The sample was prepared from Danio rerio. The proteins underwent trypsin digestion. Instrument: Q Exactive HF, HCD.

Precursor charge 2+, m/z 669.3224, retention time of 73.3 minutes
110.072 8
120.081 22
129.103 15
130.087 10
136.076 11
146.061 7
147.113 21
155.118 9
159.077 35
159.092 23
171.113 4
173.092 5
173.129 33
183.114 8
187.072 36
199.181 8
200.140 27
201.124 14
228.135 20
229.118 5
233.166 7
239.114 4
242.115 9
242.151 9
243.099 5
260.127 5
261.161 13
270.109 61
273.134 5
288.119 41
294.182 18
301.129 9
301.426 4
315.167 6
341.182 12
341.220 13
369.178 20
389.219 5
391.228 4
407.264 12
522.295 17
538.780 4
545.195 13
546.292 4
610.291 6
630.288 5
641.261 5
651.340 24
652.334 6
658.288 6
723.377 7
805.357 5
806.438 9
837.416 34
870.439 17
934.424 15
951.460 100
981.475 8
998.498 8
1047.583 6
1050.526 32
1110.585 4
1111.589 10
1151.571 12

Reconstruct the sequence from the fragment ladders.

Neutral precursor mass: 1336.630 Da, from m/z 669.3224 at charge 2+.

y ions in order from the C-terminus, measured from water plus a proton (19.018):
y1 147.113: +128.095 = K
y2 294.182: +147.069 = F
y3 407.264: +113.082 = L/I
y4 522.295: +115.031 = D
y5 651.340: +129.045 = E
y6 837.416: +186.076 = W
y7 951.460: +114.044 = N
y8 1050.526: +99.066 = V
y9 1151.571: +101.045 = T
The whole peptide (MH+) lies 186.07 above the last y ion, matching perhaps W, or A + D, or E + G (order unknown)

From a start of one proton (1.007), the b ions read from the N-terminal end:
b? 187.072: +186.065 = perhaps W, or A + D, or E + G (order unknown)
b? 288.119: +101.047 = T

Sequence with mass gaps: (186.065 Da)TVNWEDLFK. Any L could be I.

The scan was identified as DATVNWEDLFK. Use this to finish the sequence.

186.065 = DA (calculated 186.064)
The whole peptide comes to 1336.630 Da, against 1336.630 measured.

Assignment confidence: firm
Peak labels:
imm. F: 120.081
y1-H2O: 129.103
y1-NH3: 130.087
y1: 147.113
a2: 159.077
imm. W: 159.092
internal AT: 173.092
internal TV-CO: 173.129
internal TV-H2O: 183.114
b2: 187.072
internal TV: 201.124
internal DL: 229.118
internal LF-CO: 233.166
a3: 260.127
internal LF: 261.161
b3-H2O: 270.109
internal NW-CO: 273.134
b3: 288.119
y2: 294.182
internal NW: 301.129
internal TVN: 315.167
b4-H2O: 369.178
y3: 407.264
y4: 522.295
y5: 651.340
y6: 837.416
y7-NH3: 934.424
y7: 951.460
y8: 1050.526
y9: 1151.571